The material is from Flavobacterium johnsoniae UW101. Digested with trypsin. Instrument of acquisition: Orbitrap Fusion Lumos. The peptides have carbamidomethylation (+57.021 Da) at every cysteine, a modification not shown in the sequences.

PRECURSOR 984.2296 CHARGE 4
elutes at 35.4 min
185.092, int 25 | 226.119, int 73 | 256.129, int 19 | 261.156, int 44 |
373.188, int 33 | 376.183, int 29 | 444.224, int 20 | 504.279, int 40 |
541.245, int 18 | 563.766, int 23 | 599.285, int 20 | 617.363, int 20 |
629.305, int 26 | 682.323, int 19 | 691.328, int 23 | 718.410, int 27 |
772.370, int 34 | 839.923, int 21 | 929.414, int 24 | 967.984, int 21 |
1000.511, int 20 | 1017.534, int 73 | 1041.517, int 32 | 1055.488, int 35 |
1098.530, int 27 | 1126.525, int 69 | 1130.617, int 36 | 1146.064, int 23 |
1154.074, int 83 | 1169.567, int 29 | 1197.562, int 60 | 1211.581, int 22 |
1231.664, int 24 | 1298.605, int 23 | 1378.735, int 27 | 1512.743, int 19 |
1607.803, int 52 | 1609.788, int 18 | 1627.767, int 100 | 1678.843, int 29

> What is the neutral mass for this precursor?
Mass (neutral) 3932.889 Da, computed as (m/z − 1.00728) × 4.

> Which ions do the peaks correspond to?
y2 +NK (261.156), y3 +D (376.183), y4 +K (504.279), y5 +L (617.363), y6 +T (718.410), y9 +GNQ (1017.534), y10 +L (1130.617), y11 +T (1231.664), y12 +F (1378.735), y15 +GGD (1607.803), y16 +A (1678.843), y16^2 (839.923), y19^2 +ANA (967.984), y20^2 +F (1041.517), y22^2 +PQ (1154.074), y23^2 +D (1211.581), b7 (772.370), b10 +PDA (1055.488), b11 +A (1126.525), b11^2 (563.766), b12 +A (1197.562), b12^2 (599.285), b13 +T (1298.605), b15 +TL (1512.743), b16 +D (1627.767), y9-17 (1000.511), b3-18 (256.129), b14-18^2 (691.328), a11 (1098.530), a12 (1169.567), int(PQ) (226.119), int(PQF) (373.188), int(PQFA) (444.224), int(PQFANA) (629.305)

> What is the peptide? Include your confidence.
ATTNNNRPDAAATTLDPQFANAAGGDFTLGNQTLKDNK (0.99)

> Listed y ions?
y2, y3, y4, y5, y6, y9, y10, y11, y12, y15, y16, y19, y20, y22 and y23.

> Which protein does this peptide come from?
Fibronectin, type III domain protein (Fjoh_0183, A5FNJ9), residues 477 to 514.

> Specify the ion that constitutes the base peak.
m/z: 1627.767 | Ion: b16 | Description: the first 16 residues (ATTNNNRPDAAATTLD), charge 1+

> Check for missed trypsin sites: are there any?
Missed sites: 1, after K35.